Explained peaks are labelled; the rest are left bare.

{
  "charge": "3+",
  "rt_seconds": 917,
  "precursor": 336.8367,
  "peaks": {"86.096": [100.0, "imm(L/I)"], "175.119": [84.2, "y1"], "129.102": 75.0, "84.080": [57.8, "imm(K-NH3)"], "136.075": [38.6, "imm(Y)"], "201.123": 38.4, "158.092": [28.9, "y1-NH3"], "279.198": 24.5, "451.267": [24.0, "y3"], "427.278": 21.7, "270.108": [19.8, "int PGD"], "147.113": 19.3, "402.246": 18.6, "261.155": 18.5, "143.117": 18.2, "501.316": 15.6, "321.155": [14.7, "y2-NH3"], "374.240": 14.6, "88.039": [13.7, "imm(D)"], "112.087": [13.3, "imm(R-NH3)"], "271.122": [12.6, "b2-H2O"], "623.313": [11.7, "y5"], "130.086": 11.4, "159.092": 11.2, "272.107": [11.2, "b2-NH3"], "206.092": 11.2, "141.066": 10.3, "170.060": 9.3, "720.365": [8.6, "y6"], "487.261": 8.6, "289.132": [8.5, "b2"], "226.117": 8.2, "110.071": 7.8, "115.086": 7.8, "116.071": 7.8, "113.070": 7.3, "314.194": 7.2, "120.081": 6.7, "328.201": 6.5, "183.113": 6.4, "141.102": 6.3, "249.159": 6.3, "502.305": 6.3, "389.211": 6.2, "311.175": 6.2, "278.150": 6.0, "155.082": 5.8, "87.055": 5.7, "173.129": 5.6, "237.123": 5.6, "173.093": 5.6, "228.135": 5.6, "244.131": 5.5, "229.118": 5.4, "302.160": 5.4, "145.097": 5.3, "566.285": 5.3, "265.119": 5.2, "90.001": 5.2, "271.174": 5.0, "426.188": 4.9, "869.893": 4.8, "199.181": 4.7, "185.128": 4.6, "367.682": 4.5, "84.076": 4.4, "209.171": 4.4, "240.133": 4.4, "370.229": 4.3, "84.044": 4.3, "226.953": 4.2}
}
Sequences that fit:
* C[Carbamidomethyl]KPGDLYR - 95%
PTMs: carbamidomethylation on C1; Monoisotopic mass: 1007.4859 Da; Matched intensity: 45%; Source protein: Rhoptry protein ROP14 (ROP14, A0A125YXB1); Protein positions: 673-680; Taxon: Toxoplasma gondii; Order not shown by the fragments: C1-K2, G4-D5, L6-Y7

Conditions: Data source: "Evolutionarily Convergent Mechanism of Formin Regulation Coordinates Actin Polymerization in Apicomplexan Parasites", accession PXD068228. The biological source of the sample is Toxoplasma gondii ME49. Conditions of this sample: strain: ME49; extract: in-gel tryptic digest. Protease for the digest: trypsin. Note that the instrument was Orbitrap Eclipse.